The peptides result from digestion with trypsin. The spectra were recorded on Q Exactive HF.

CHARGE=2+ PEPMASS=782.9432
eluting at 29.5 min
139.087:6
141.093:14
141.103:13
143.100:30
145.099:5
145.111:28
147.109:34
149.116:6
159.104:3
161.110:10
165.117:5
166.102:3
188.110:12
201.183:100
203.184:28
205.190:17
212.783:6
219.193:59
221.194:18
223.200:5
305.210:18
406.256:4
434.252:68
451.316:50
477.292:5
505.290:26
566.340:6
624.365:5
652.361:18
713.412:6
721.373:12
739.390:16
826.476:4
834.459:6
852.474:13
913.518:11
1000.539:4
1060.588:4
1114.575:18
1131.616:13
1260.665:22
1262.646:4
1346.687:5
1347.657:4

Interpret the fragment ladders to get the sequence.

The neutral mass calculated from the precursor m/z 782.9432 and charge 2+ is 1563.872 Da.

Here is the y series, read from the C-terminus and starting from water plus a proton (19.018):
y1 451.316: +432.298 = K(+304.21)
y2 566.340: +115.024 = D
y3 713.412: +147.072 = F
y5 913.518: +200.106 = perhaps L/I + S, or T + V (order unknown)
y6 1060.588: +147.070 = F
y7 1131.616: +71.028 = A
From the end of the y ladder to the whole peptide (MH+): 433.26 = E with the terminal +304.21

b-ion series, N-terminus onward, starting at 1.007 (a proton):
b1 434.252: +433.245 = E with the terminal +304.21
b2 505.290: +71.038 = A
b3 652.361: +147.071 = F
b4 739.390: +87.029 = S
b5 852.474: +113.084 = L/I
b7 1114.575: +262.101 = perhaps D + F (order unknown)
Step from the final b ion to the whole peptide (MH+ - H2O): 432.29 = K(+304.21)

The peptide that matches is [iTRAQ8plex]-EAFSLFDK[iTRAQ8plex], with a calculated mass of 1563.876 Da. The steps do not tell L from I, so the letters chosen there are not shown by the ladders.

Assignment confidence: 99%
Assignments: y1 at 451.32 | y2 at 566.34 | y3 at 713.41 | y5 at 913.52 | y6 at 1060.59 | y7 at 1131.62 | b1 at 434.25 | b2 at 505.29 | b3 at 652.36 | b4 at 739.39 | b5 at 852.47 | b7 at 1114.58 | b4-18 at 721.37 | b5-18 at 834.46 | a1 at 406.26 | a2 at 477.29 | a3 at 624.37 | whole tag at 305.21